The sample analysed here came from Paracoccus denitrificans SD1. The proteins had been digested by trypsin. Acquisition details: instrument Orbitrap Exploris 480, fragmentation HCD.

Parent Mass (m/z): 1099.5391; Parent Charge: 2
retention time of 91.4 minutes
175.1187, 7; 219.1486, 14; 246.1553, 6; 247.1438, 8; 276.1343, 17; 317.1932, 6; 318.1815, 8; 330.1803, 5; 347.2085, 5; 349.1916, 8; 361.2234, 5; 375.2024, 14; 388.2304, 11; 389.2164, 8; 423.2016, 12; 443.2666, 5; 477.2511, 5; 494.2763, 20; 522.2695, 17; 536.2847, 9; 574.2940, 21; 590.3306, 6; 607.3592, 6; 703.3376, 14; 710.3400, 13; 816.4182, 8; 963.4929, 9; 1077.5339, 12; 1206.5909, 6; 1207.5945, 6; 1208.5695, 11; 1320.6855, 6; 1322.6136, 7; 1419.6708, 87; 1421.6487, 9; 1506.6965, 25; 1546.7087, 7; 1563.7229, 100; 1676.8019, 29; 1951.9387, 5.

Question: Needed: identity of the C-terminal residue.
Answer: Arginine, R.

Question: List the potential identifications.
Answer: FVAGFIGSPNMNFIEGEAAAR [secure, 99%]

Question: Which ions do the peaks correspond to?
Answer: 175.1187 [y1] | 219.1486 [a2] | 246.1553 [y2] | 247.1438 [b2] | 276.1343 [int. AGF] | 317.1932 [y3] | 318.1815 [b3] | 347.2085 [a4] | 375.2024 [b4] | 388.2304 [y4] | 389.2164 [int. AGFI] | 494.2763 [a5] | 522.2695 [b5] | 574.2940 [y6] | 703.3376 [y7] | 710.3400 [y13^2+] | 816.4182 [y8] | 963.4929 [y9] | 1077.5339 [y10] | 1208.5695 [y11] | 1322.6136 [y12] | 1419.6708 [y13] | 1506.6965 [y14] | 1546.7087 [y15-NH3] | 1563.7229 [y15] | 1676.8019 [y16] | 1951.9387 [y19]

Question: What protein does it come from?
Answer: Mannitol ABC transporter ATP-binding protein / sorbitol ABC transporter ATP-binding protein (Pden_4178, A1B9P8), residues 229 to 249.